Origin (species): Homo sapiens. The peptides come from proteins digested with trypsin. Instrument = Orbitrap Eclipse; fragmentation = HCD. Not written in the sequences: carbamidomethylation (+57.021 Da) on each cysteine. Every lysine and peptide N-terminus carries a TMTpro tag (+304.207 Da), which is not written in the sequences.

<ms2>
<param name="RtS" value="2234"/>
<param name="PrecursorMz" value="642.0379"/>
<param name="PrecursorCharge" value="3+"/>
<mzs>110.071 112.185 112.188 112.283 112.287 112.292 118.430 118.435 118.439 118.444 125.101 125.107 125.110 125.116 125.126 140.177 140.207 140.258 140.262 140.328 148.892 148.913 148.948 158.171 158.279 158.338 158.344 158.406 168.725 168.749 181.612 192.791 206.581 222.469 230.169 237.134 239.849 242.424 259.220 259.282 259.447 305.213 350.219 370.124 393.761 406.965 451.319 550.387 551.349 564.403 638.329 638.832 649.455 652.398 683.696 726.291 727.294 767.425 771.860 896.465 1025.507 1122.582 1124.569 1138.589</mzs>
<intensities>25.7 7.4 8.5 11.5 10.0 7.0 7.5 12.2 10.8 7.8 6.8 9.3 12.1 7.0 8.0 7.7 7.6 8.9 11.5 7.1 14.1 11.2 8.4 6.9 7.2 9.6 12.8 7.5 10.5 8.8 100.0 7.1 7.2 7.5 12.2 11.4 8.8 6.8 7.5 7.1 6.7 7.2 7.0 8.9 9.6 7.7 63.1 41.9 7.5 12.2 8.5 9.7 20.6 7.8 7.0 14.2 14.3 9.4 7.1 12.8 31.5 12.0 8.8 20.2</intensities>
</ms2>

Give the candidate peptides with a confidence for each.
FVTDEELHVVK [99%]

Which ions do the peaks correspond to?
y1 (451.319), y2 (550.387), y3 (649.455), y4^2 (393.761), b2 (551.349), b3 (652.398), b4 (767.425), b5 (896.465), b6 (1025.507), b7 (1138.589), b8^2 (638.329), int LHV (350.219), immonium H (110.071), whole tag (305.213), b8^2 iso1 (638.832)

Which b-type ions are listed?
b2, b3, b4, b5, b6, b7 and b8.

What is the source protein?
Lebercilin (LCA5, Q86VQ0), residues 392 to 402.

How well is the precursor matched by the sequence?
-2.3 ppm, based on a calculated m/z of 642.0394.